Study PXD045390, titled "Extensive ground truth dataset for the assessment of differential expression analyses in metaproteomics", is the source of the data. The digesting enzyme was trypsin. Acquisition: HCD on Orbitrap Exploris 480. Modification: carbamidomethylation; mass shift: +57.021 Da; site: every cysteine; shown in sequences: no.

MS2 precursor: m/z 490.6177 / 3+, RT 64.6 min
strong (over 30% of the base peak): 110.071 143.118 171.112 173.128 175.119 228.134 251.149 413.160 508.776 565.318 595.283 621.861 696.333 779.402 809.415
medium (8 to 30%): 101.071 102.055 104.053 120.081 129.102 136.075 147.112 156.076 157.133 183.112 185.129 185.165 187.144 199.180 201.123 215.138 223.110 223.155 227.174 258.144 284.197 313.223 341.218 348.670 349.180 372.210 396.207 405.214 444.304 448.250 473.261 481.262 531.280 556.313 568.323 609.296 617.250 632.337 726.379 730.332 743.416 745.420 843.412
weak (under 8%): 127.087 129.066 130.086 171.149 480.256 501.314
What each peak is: 175.119: y1, 444.304: y3, 743.416: y6, 372.210: y6^2, 473.261: y8^2, 508.776: y9^2, 565.318: y10^2, 621.861: y11^2, 129.066: b2, 228.134: b3, 341.218: b4, 556.313: y10-H2O^2, 101.071: a2, 313.223: a4
Peptide call: AGVILATTPSDIRR (0.99)
Calculated monoisotopic mass: 1468.8362 Da; Precursor mass error: -3.3 ppm; Explained intensity: 27%; Cleavages seen: 8 of 13; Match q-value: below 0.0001; Protein's organism: Rhizobium johnstonii; Residues whose order the peaks leave open: A1-G2, P9-D11, I12-R13
Looks chimeric with: GLLTM(ox)VSSR, 2+, precursor 490.27. Ions: 171.112: b2, 284.197: b3, 349.180: y3, 448.250: y4, 595.283: y5, 696.333: y6, 809.415: y7